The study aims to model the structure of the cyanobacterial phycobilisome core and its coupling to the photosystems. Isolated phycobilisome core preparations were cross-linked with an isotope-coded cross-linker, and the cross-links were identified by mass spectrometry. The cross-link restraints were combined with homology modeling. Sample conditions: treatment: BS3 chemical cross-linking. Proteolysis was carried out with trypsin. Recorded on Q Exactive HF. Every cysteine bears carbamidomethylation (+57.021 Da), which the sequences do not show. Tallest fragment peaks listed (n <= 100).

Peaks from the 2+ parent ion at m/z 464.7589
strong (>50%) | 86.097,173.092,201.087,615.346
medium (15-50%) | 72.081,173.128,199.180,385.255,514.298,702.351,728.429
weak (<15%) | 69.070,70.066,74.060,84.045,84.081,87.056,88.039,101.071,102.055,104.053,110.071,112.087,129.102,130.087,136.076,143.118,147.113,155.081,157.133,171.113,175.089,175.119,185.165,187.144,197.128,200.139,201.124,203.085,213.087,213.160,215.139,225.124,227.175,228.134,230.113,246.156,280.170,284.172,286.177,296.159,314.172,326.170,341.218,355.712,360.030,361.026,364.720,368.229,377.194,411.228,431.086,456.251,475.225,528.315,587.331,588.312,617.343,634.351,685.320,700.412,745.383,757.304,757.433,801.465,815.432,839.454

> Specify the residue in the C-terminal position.
R, that is, arginine.

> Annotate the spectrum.
175.119 y1, 385.255 y3, 514.298 y4, 615.346 y5, 728.429 y6, 364.720 y6++, 201.087 b2, 314.172 b3, 368.229 y3-NH3, 355.712 y6-H2O++, 839.454 y7-H2O, 296.159 b3-H2O, 173.092 a2, 286.177 a3, 187.144 int(IT-CO), 197.128 int(IT-H2O), 215.139 int(IT), 70.066 imm. P, 74.060 imm. T, 84.045 imm. E-H2O, 86.097 imm. L/I, 102.055 imm. E, 112.087 imm. R-NH3

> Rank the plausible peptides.
AEITEPLR, 99%

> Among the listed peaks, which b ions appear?
b2 and b3.